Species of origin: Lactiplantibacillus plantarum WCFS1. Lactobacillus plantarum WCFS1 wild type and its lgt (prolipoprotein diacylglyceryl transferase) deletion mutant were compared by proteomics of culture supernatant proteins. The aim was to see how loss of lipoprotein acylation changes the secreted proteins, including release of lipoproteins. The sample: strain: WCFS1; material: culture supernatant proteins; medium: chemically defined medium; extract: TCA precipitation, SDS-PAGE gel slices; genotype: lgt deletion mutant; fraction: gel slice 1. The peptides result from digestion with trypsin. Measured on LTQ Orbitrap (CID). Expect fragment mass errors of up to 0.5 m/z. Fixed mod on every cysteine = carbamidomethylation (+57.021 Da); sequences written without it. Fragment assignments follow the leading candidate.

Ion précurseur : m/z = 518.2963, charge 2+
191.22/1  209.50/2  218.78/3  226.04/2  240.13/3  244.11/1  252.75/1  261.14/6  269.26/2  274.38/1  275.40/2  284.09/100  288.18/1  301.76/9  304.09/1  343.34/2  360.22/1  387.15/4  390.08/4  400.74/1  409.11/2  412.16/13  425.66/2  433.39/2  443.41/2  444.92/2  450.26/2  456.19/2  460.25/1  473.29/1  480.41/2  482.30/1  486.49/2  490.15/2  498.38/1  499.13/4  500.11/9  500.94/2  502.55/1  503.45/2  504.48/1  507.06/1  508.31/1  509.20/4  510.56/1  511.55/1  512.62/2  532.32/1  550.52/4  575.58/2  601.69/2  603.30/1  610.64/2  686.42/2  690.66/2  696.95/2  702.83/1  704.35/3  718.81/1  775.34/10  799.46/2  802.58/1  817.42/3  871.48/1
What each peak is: 261.14 (y2+); 686.42 (y6-H2O+); 704.35 (y6+); 775.34 (b7+); 817.42 (y7+)
Assignment: FAITVKDNK [99%]
Calculated mass: 1034.5760 Da
Precursor mass error: +1.9 ppm
Share of listed intensity explained: 9%
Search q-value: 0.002
Species: Lactiplantibacillus plantarum
Observed mass: 1034.578 Da
Termini: one end was not made by the enzyme
Order not fixed by the main ion series: F1-A2, T4-D7, N8-K9